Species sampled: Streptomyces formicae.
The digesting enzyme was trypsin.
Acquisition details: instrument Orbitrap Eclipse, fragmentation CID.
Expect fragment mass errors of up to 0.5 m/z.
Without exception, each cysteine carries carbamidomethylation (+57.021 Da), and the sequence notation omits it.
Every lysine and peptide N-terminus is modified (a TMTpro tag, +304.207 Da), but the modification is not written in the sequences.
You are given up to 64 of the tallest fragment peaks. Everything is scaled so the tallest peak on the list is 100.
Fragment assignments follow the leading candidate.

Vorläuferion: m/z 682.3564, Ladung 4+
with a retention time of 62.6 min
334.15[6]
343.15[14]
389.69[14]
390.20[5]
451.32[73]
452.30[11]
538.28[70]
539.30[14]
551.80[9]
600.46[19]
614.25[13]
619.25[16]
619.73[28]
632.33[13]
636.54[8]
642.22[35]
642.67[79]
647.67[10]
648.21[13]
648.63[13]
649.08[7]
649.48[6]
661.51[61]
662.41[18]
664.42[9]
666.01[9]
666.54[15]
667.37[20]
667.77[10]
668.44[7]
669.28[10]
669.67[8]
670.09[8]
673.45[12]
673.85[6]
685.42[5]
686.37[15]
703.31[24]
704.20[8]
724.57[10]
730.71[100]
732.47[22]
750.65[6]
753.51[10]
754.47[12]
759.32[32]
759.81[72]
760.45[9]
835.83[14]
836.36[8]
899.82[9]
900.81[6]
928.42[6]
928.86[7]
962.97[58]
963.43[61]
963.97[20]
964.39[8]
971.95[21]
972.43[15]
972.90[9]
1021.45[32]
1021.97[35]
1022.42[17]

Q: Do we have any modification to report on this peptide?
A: No modifications to list.

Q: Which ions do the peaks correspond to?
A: 451.32 is y1; 538.28 is y2; 685.42 is y3; 389.69 is b4++; 754.47 is b11++; 835.83 is b12++; 899.82 is b13++; 971.95 is b15++; 1021.97 is b16++; 962.97 is b15-H2O++; 667.37 is b9++ or y3-H2O; 452.30 is y1 isotope; 539.30 is y2 isotope

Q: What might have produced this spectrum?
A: DTTRPGLQCSSYQGSVFSK (firm)